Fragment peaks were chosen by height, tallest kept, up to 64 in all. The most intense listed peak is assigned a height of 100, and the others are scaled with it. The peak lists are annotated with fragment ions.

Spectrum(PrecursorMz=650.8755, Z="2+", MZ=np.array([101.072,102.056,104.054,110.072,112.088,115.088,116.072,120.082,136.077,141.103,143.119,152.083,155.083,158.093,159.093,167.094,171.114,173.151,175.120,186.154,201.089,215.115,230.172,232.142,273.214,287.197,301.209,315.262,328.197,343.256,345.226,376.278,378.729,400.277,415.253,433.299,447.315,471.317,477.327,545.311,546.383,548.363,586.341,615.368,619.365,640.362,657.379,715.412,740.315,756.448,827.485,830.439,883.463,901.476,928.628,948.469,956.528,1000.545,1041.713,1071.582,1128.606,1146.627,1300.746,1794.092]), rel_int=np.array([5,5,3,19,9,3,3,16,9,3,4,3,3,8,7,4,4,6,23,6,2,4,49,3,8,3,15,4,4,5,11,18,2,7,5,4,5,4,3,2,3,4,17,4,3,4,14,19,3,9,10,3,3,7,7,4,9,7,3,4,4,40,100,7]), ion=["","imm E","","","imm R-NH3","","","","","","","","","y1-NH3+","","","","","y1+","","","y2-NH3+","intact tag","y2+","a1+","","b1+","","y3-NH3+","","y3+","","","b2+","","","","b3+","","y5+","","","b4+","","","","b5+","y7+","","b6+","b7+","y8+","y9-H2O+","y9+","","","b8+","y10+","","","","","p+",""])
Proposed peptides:
* [TMT6plex]-AVADAVAELGR (confident, 99%)
PTMs: a TMT 6/10/11-plex tag on the N-terminus | Molecular formula: C53[13C]4H98N15[15N]O18 | Precursor mass error: +1.1 ppm | Protein match: Histidinol-phosphate aminotransferase (hisC, Q0KDI1) | Protein positions: 62-72 | Organism: Cupriavidus necator | Order not fixed by the main ion series: none

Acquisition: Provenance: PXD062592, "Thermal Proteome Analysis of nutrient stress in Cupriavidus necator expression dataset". The sample was prepared from Cupriavidus necator H16. Sample conditions: strain: H16; material: cells. The protease used was trypsin. The instrument was Q Exactive. Fragment peaks have been charge-reduced to 1+ wherever their charge could be determined.